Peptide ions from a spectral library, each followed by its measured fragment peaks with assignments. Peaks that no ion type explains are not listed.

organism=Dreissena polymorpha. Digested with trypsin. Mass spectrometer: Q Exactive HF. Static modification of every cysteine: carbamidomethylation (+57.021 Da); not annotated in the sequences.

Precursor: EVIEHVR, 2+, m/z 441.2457
- 86.097 <100> <Imm-L/I>
- 201.124 <70> <a2>
- 540.289 <56> <y4>
- 411.246 <44> <y3>
- 653.373 <39> <y5>
- 175.119 <29> <y1>
- 72.081 <18> <Imm-V>
- 110.072 <18> <Imm-H>
- 274.187 <18> <y2>
- 229.118 <17> <b2>
- 102.055 <15> <a1>
- 327.190 <12> <y5++>
- 432.240 <10> <parent-H2O++>
- 84.045 <9> <Imm-E-H2O>
- 522.278 <8> <y4-H2O>
- 267.109 <7> <internal EH>
- 380.194 <7> <internal IEH>
- 261.643 <7> <y4-H2O++>
- 211.106 <7> <b2-H2O>
- 215.138 <6> <internal IE-CO>
- 249.097 <6> <internal EH-H2O>
- 270.649 <5> <y4++>
- 394.220 <5> <y3-NH3>
- 243.133 <5> <internal IE>
- 185.165 <4> <internal VI-CO>
- 237.135 <4> <internal HV>
- 257.159 <2> <y2-NH3>
- 523.268 <2> <y4-NH3>
- 366.177 <2> <internal EHV>
- 213.159 <2> <internal VI>
- 112.087 <2> <Imm-R-NH3>
- 158.093 <1> <y1-NH3>
- 376.723 <1> <y6++>
Confidence: almost certain

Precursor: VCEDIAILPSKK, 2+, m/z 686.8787
- 459.292 <100> <y4>
- 129.102 <60> <y1-H2O>
- 756.497 <44> <y7>
- 405.108 <43> <internal CED>
- 260.106 <41> <b2>
- 313.187 <36> <internal PSK>
- 1113.655 <36> <y10>
- 572.376 <36> <y5>
- 984.607 <24> <y9>
- 869.584 <18> <y8>
- 504.175 <16> <b4>
- 232.112 <14> <a2>
- 147.113 <14> <y1>
- 133.043 <10> <Imm-C(cam)>
- 637.344 <9> <y11++>
- 441.281 <8> <y4-H2O>
- 275.207 <8> <y2>
- 300.156 <8> <internal DIA>
- 102.055 <7> <Imm-E>
- 518.192 <7> <internal CEDI>
- 362.238 <7> <y3>
- 130.086 <7> <y1-NH3>
- 413.238 <7> <internal DIAI>
- 426.272 <6> <internal LPSK>
- 429.196 <6> <internal EDIA>
Confidence: almost certain

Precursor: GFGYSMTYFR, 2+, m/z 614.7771
- 177.102 <100> <a2>
- 120.081 <78> <Imm-F>
- 804.371 <67> <y6>
- 1024.455 <56> <y8>
- 136.076 <54> <Imm-Y>
- 205.097 <36> <b2>
- 175.119 <25> <y1>
- 193.097 <23> <internal GY-CO>
- 717.338 <23> <y5>
- 262.119 <22> <b3>
- 586.297 <20> <y4>
- 305.161 <11> <y2-NH3>
- 485.250 <9> <y3>
- 322.187 <6> <y2>
- 158.093 <5> <y1-NH3>
- 468.224 <5> <y3-NH3>
- 221.092 <5> <internal GY>
- 786.361 <5> <y6-H2O>
- 320.128 <4> <internal SMT>
- 223.108 <4> <internal YS-CO>
- 605.770 <4> <parent-H2O++>
- 1006.448 <4> <y8-H2O>
- 104.053 <4> <Imm-M>
- 308.125 <4> <internal GYS>
- 112.087 <2> <Imm-R-NH3>
- 302.117 <2> <internal SMT-H2O>
- 393.682 <2> <y6-H2O++>
- 787.350 <2> <y6-NH3>
- 251.103 <1> <internal YS>
Confidence: almost certain

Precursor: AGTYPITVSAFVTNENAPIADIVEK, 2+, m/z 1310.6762
- 884.509 <100> <y8>
- 1413.721 <66> <y13>
- 1817.932 <64> <y17>
- 294.181 <39> <internal PIT-H2O>
- 1659.867 <38> <y15>
- 1512.771 <36> <y14>
- 183.149 <28> <internal PI-CO>
- 1312.667 <28> <y12>
- 1069.593 <27> <y10>
- 955.553 <27> <y9>
- 312.192 <26> <internal PIT>
- 785.420 <25> <b8-H2O>
- 1916.994 <23> <y18>
- 1730.896 <22> <y16>
- 2018.033 <21> <b20>
- 211.144 <21> <internal PI>
- 674.376 <20> <y6>
- 375.223 <20> <y3>
- 510.293 <20> <internal PIADI>
- 397.209 <19> <internal PIAD>
- 938.508 <18> <y9-NH3>
- 603.331 <18> <y5>
- 1198.635 <16> <y11>
- 488.308 <16> <y4>
- 585.306 <16> <b6-H2O>
- 230.113 <14> <b3>
- 258.145 <13> <y2-H2O>
- 212.103 <9> <b3-H2O>
- 411.260 <8> <internal PITV>
- 609.362 <8> <internal PIADIV>
- 686.346 <7> <b7-H2O>
- 375.169 <7> <b4-H2O>
- 261.124 <6> <internal YP>
- 803.444 <6> <b8>
- 201.124 <6> <internal TV>
- 472.212 <6> <b5-H2O>
- 276.156 <5> <y2>
Confidence: almost certain

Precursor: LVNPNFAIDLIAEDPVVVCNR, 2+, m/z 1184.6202
- 843.450 <100> <y7>
- 1158.555 <47> <y10>
- 1499.753 <28> <y13>
- 1271.644 <21> <y11>
- 1612.830 <20> <y14>
- 1384.716 <16> <y12>
- 548.260 <16> <y4>
- 1683.869 <15> <y15>
- 958.481 <15> <y8>
- 359.171 <15> <internal PNF>
- 212.103 <15> <internal NP>
- 449.193 <15> <y3>
- 1087.519 <14> <y9>
- 430.208 <13> <internal PNFA>
- 658.319 <11> <internal PNFAID>
- 543.295 <8> <internal PNFAI>
- 175.118 <8> <y1>
- 185.165 <7> <a2>
- 647.329 <7> <y5>
- 1831.948 <7> <y16 M+1>
- 327.203 <6> <b3>
- 473.214 <5> <internal NPNF>
- 213.160 <5> <b2>
- 1830.935 <5> <y16>
- 668.338 <4> <b6-NH3>
- 756.405 <4> <b7>
- 2042.044 <4> <y18>
- 289.161 <2> <y2>
- 739.371 <2> <b7-NH3>
- 685.367 <2> <b6>
- 447.224 <2> <internal FAID>
- 826.420 <2> <y7-NH3>
- 326.145 <2> <internal NPN>
Confidence: almost certain

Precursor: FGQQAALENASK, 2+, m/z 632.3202
- 129.102 <100> <y1-H2O>
- 120.081 <93> <Imm-F>
- 101.071 <62> <Imm-Q>
- 803.427 <40> <y8>
- 732.391 <39> <y7>
- 661.351 <27> <y6>
- 419.225 <27> <y4>
- 548.268 <26> <y5>
- 333.157 <25> <b3>
- 205.096 <24> <b2>
- 147.113 <22> <y1>
- 234.145 <22> <y2>
- 914.463 <17> <y9-NH3>
- 305.186 <15> <y3>
- 314.145 <13> <internal GQQ>
- 931.481 <13> <y9>
- 177.102 <12> <a2>
- 130.086 <12> <y1-NH3>
- 521.269 <10> <y10-H2O++>
- 102.055 <8> <Imm-E>
- 913.469 <4> <y9-H2O>
Confidence: almost certain